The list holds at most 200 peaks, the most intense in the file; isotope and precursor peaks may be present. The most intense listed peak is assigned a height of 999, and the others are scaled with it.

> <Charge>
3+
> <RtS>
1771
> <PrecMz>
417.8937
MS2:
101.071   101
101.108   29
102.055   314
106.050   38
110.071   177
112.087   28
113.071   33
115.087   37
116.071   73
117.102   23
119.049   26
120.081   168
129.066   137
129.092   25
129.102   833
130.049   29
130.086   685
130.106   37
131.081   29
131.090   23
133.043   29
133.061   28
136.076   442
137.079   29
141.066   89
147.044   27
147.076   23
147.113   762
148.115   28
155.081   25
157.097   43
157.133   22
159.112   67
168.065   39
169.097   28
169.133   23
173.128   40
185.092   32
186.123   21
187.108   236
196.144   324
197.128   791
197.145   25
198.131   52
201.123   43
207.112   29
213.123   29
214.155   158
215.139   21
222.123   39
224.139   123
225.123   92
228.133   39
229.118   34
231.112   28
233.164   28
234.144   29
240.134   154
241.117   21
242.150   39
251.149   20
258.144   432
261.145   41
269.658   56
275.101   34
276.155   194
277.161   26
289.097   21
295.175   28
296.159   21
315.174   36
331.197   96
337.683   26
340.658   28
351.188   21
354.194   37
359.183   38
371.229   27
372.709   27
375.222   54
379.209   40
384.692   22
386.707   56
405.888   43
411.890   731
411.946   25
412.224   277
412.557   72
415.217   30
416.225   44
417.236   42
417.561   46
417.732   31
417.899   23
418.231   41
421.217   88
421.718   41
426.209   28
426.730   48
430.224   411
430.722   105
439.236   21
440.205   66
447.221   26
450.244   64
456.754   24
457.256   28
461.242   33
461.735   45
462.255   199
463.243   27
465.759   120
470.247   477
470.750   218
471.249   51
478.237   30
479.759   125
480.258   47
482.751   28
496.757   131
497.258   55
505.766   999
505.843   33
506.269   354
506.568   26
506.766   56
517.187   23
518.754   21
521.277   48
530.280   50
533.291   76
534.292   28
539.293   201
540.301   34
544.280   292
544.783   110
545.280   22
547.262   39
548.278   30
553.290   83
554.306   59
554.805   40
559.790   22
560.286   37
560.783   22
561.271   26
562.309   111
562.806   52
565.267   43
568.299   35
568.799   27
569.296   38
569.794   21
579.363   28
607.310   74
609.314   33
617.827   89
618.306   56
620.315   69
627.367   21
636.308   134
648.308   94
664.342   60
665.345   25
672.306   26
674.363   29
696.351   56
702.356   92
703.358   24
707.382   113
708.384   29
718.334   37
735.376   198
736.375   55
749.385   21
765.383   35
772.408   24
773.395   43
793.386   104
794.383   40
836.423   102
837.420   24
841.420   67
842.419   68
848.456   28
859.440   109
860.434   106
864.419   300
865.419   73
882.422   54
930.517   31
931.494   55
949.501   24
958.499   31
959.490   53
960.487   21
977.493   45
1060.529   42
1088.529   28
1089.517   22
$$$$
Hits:
1) QLASRYASVEK 0.99
Modified residues: none
Theoretical neutral mass: 1250.6619 Da
Explained intensity: 60%
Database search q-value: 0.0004
Species: Homo sapiens
Precursor neutral mass: 1250.659 Da
Residues the ladder does not order: none
Identified fragments:
- y9 2+, 505.77
- y1-H2O, 129.10
- y1, 147.11
- parent-H2O 3+, 411.89
- y1-NH3, 130.09
- y8 2+, 470.25
- immonium Y, 136.08
- y2-H2O, 258.14
- b8-H2O 2+, 430.22
- y9 2+ isotope, 506.27
- immonium E, 102.06
- b10-H2O 2+, 544.28
- parent-H2O 3+ isotope, 412.22
- int SV, 187.11
- y8 2+ isotope, 470.75
- b5-NH3, 539.29
- y4, 462.26
- y2, 276.16
- a2, 214.16
- y9-H2O 2+, 496.76
- b9-H2O 2+, 479.76
- b2-H2O, 224.14
- y10 2+, 562.31
- b10-H2O 2+ isotope, 544.78
- b8-H2O, 859.44
- b8-H2O 2+ isotope, 430.72
- a1, 101.07
- b2-NH3, 225.12
- b6-NH3, 702.36
- b10 2+, 553.29
- y5, 533.29
- parent-H2O 3+ 2nd isotope, 412.56
- int SV-CO, 159.11
- b7-H2O 2+, 386.71
- b5-H2O 2+, 269.66
- y6, 696.35
- y9 2+ 2nd isotope, 506.77
- y9-H2O 2+ isotope, 497.26
- y3, 375.22
- b9-NH3, 959.49
- y10 2+ isotope, 562.81
- y8 2+ 2nd isotope, 471.25
- y7 2+, 426.73
- b9-H2O 2+ isotope, 480.26
- y8-NH3 2+, 461.74
- int VE-CO, 201.12
- b7-NH3, 773.40
- b2, 242.15
- y1-H2O isotope, 130.11
- int VE, 229.12
- b5-NH3 isotope, 540.30
- y8-H2O 2+, 461.24
- b9-H2O, 958.50
- int ASRY, 478.24
- immonium Y isotope, 137.08
- immonium K, 101.11
- y1 isotope, 148.12
- y5 isotope, 534.29
- b10-NH3, 1088.53
- immonium R-NH3, 112.09
- b3-H2O, 295.18
- int SV-H2O, 169.10
- y2 isotope, 277.16
- b7-H2O, 772.41
- b6-NH3 isotope, 703.36
- y1-NH3 isotope, 131.09
- b6-H2O 2+, 351.19
- b3-NH3, 296.16
- b9-NH3 isotope, 960.49

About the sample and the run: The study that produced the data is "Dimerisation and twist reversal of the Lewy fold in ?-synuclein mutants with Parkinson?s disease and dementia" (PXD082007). Material from Homo sapiens was analysed. Sample details: material: brain; extract: sarkosyl-insoluble fraction; method: label-free LC-MS/MS, Q Exactive Plus. Peptides were produced with trypsin as the protease. The peptide ions were fragmented by HCD.